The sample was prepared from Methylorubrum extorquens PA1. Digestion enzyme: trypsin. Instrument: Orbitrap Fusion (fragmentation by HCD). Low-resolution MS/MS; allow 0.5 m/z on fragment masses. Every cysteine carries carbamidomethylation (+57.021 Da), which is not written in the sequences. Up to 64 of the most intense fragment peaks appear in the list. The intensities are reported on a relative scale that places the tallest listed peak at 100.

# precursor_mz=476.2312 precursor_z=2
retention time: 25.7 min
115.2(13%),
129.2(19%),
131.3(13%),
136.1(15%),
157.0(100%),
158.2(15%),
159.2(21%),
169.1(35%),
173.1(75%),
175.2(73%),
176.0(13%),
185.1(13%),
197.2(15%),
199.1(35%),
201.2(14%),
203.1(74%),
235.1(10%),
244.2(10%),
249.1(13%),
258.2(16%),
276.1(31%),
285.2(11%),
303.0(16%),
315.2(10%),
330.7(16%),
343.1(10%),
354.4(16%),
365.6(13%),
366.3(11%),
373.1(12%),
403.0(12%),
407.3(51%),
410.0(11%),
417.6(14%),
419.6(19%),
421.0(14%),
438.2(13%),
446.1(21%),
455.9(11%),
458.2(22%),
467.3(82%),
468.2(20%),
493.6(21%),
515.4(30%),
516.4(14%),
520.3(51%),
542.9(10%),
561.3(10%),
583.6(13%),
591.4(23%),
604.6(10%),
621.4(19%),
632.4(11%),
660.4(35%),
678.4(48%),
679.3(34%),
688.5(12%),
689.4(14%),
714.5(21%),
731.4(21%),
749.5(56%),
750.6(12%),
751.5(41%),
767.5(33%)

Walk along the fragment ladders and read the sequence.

The neutral mass is 950.448 Da for the 2+ precursor at m/z 476.2312.

y ions, from the C-terminus, starting at water plus a proton (19.018):
y1 175.2: +156.2 = R
y2 276.1: +100.9 = T
y3 407.3: +131.2 = M
y4 520.3: +113.0 = L/I
y5 621.4: +101.1 = T
y6 678.4: +57.0 = G
y7 749.5: +71.1 = A
What is left from the last y ion to MH+: 202.0 = perhaps A + M, or D + S, or T + T (order unknown)

From these steps alone: [202.0 Da]AGTLMTR. Mass does not tell L from I, so L stands for either.

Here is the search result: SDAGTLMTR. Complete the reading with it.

The gap of 202.0 is SD, calculated 202.059.
The peptide's calculated mass is 950.449 Da.

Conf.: very strong, 99%
Peaks accounted for: 157.0 -> y(1)-H2O | 175.2 -> y(1) | 185.1 -> b(2)-H2O | 203.1 -> b(2) | 258.2 -> y(2)-H2O | 276.1 -> y(2) | 407.3 -> y(3) | 467.3 -> prec-H2O 2+ | 520.3 -> y(4) | 621.4 -> y(5) | 678.4 -> y(6) | 749.5 -> y(7) | 750.6 -> y(7) isotope